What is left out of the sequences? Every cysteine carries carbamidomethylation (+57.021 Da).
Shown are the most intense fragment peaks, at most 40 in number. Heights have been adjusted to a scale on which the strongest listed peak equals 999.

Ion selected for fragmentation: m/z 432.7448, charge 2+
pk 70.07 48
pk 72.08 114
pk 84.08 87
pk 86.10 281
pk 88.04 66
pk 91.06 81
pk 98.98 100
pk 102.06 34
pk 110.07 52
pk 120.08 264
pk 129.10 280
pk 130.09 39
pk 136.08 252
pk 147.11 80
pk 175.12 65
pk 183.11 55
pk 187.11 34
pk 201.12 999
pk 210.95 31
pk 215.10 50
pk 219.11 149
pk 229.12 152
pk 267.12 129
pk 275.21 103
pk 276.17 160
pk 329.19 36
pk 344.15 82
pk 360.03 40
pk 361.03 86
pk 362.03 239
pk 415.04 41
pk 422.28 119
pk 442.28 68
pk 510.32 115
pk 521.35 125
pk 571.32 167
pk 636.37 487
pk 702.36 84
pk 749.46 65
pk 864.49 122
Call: DLDVFKK, very high
Modifications: none
Elemental formula: C40H65N9O12
Monoisotopic mass: 863.4753 Da
Precursor mass error: -0.3 ppm
Explained intensity: 66%
Ion assignments: y1 147.11 | y2 275.21 | y3 422.28 | y4 521.35 | y5 636.37 | y6 749.46 | b2 229.12 | b3 344.15 | y1-H2O 129.10 | y1-NH3 130.09 | a1 88.04 | a2 201.12 | precursor 864.49 | internal DV-CO 187.11 | internal DV 215.10 | internal FK 276.17 | imm V 72.08 | imm K-NH3 84.08 | imm L/I 86.10 | imm F 120.08

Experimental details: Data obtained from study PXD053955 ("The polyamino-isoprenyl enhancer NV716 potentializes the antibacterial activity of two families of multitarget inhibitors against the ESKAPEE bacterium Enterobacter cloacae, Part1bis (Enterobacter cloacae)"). Material from Enterobacter cloacae was analysed. The digestion used trypsin. Analysis was carried out on Q Exactive Plus. Multiply charged fragments may be listed at their singly charged m/z, since the data were charge-deconvoluted.